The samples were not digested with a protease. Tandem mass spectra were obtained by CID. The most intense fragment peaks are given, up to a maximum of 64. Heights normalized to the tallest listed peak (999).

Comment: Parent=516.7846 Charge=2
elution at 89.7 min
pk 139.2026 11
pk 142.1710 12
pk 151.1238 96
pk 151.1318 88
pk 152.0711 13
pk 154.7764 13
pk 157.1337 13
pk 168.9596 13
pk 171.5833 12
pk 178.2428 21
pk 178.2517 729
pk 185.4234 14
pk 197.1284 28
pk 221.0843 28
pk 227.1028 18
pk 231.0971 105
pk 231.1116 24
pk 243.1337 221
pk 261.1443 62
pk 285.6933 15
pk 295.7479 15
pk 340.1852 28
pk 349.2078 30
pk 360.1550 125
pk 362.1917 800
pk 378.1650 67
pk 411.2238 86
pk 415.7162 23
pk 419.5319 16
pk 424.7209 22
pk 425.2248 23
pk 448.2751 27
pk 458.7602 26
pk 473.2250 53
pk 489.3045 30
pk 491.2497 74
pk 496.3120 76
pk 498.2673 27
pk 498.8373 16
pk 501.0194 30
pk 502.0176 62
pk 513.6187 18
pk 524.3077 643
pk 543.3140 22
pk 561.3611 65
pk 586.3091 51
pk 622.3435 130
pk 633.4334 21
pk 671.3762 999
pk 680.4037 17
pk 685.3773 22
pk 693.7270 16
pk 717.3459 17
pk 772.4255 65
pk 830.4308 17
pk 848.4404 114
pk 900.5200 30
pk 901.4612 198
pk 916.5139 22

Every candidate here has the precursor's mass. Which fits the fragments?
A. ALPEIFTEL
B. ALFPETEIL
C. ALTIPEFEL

A

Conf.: confident
Ions assigned:
* 261.1443 = y2
* 362.1917 = y3
* 622.3435 = y5
* 848.4404 = y7
* 411.2238 = b4
* 524.3077 = b5
* 671.3762 = b6
* 772.4255 = b7
* 901.4612 = b8
* 243.1337 = y2-H2O
* 491.2497 = y4-H2O
* 830.4308 = y7-H2O
* 157.1337 = a2
* 496.3120 = a5
* 227.1028 = int PE
* 231.0971 = int TE
* 340.1852 = int LPE
* 360.1550 = int FTE-H2O
* 378.1650 = int FTE
* 717.3459 = int PEIFTE